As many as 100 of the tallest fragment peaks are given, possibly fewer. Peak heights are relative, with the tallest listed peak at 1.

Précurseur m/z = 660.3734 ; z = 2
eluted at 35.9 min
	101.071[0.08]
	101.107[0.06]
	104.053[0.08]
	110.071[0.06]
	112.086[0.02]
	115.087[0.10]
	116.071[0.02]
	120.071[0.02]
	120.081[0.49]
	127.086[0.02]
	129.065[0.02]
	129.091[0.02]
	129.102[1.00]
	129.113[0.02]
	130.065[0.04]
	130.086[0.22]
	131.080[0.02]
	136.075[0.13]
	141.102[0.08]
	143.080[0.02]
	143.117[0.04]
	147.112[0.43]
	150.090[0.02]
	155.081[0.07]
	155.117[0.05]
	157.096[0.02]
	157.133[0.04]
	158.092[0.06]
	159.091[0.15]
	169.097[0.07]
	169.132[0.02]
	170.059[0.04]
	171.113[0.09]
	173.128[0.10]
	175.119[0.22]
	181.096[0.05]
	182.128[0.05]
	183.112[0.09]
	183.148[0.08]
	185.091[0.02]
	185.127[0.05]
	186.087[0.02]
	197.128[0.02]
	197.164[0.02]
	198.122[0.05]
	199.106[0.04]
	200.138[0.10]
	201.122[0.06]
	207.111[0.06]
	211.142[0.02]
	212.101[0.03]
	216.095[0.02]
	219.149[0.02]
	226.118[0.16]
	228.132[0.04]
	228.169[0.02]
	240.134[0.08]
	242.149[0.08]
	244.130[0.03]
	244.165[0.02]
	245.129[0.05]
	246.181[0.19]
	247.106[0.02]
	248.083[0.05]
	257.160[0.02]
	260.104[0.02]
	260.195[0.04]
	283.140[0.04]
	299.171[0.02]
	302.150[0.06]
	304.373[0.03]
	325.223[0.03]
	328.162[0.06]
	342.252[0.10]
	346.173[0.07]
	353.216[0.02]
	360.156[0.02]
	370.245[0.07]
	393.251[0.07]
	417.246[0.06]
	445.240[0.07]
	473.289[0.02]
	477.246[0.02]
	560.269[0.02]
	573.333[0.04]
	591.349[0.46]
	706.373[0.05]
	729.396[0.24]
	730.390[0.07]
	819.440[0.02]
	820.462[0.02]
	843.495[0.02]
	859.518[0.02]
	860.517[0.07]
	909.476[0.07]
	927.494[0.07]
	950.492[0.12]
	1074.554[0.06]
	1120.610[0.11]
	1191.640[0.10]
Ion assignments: 101.071 -> internal AG-CO, 101.107 -> a1, 104.053 -> M immonium, 120.081 -> F immonium, 129.065 -> internal AG, 129.102 -> y1-H2O, 130.086 -> y1-NH3, 143.117 -> internal GI-CO, 147.112 -> y1, 171.113 -> internal GI, 181.096 -> internal PT-H2O, 182.128 -> b2-H2O, 183.112 -> b2-NH3, 199.106 -> internal PT, 200.138 -> b2, 228.169 -> y2-H2O, 240.134 -> b3-NH3, 242.149 -> internal AGI, 245.129 -> internal IM, 246.181 -> y2, 257.160 -> b3, 299.171 -> b6-NH3^2, 302.150 -> internal GIM, 328.162 -> internal PTF-H2O, 342.252 -> a4, 346.173 -> internal PTF, 353.216 -> b4-NH3, 360.156 -> internal MLD, 370.245 -> b4, 393.251 -> y3, 445.240 -> internal PTFV, 573.333 -> y5-H2O, 591.349 -> y5, 706.373 -> y6, 729.396 -> b7, 909.476 -> b9-H2O, 927.494 -> b9, 950.492 -> y8, 1074.554 -> b10, 1120.610 -> y10, 1191.640 -> y11
Proposed peptide: KAGIMLDPTFVK
Match confidence: firm
Modifications: none | Chemical formula: C61H102N14O16S | Monoisotopic mass: 1318.7319 Da | Precursor error: +0.3 ppm | Share of listed intensity explained: 65% | Bonds covered: 9 of 11 | Residues whose order the peaks leave open: M5-L6, P8-T9

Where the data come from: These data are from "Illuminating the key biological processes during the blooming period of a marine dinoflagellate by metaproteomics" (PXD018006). Derived from Prorocentrum donghaiense. Conditions of this sample: material: cells (field phytoplankton); setting: coastal sea, dinoflagellate bloom area; extract: tryptic peptides, high-pH reversed-phase fraction. Protein digestion was performed with trypsin. Acquisition details: instrument Q Exactive HF, fragmentation HCD.